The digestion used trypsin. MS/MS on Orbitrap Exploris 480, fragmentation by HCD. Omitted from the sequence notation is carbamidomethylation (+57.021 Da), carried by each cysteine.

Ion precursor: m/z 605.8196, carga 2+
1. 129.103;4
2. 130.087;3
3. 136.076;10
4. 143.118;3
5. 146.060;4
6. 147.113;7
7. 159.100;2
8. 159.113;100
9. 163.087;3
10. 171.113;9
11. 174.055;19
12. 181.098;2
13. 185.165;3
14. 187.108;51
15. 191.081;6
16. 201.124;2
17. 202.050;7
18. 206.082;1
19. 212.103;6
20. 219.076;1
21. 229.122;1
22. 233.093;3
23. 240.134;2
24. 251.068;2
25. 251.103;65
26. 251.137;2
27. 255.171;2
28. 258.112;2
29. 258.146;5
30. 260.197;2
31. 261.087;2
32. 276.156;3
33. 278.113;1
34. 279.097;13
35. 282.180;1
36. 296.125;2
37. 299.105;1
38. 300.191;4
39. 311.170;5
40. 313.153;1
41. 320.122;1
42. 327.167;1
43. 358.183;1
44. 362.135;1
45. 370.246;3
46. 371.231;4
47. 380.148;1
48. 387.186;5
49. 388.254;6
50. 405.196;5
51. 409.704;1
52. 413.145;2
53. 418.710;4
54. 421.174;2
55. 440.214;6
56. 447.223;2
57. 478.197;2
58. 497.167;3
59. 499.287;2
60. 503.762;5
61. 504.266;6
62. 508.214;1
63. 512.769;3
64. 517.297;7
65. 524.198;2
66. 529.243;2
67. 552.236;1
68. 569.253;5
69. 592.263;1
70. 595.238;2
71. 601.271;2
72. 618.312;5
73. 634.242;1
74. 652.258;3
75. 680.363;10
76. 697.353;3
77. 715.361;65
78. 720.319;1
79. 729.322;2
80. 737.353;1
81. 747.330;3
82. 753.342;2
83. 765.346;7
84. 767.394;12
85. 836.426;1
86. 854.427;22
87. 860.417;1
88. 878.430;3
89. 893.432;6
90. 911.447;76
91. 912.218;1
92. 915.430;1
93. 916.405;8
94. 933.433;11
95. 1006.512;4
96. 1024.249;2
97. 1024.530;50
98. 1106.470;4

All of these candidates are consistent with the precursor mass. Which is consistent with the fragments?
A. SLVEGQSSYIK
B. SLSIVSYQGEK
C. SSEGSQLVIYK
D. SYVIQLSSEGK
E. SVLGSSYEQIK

It's E: SVLGSSYEQIK.

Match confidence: near certain
Identified fragments: [(129.103, "y1-H2O"), (130.087, "y1-NH3"), (136.076, "Imm-Y"), (143.118, "LG-CO internal"), (147.113, "y1"), (159.113, "a2"), (171.113, "LG internal"), (187.108, "b2"), (233.093, "SY-H2O internal"), (240.134, "LGS-H2O internal"), (251.103, "SY internal"), (258.146, "LGS internal"), (260.197, "y2"), (282.180, "b3-H2O"), (300.191, "b3"), (362.135, "SYE-H2O internal"), (370.246, "y3-H2O"), (371.231, "y3-NH3"), (380.148, "SYE internal"), (388.254, "y3"), (418.710, "y7-H2O(2+)"), (421.174, "YEQ internal"), (447.223, "y8-H2O(2+)"), (499.287, "y4-H2O"), (503.762, "y9-H2O(2+)"), (504.266, "y9-H2O(2+) M+1"), (512.769, "y9(2+)"), (517.297, "y4"), (680.363, "y5"), (767.394, "y6"), (854.427, "y7"), (893.432, "y8-H2O"), (911.447, "y8"), (933.433, "b9-H2O"), (1006.512, "y9-H2O"), (1024.530, "y9")]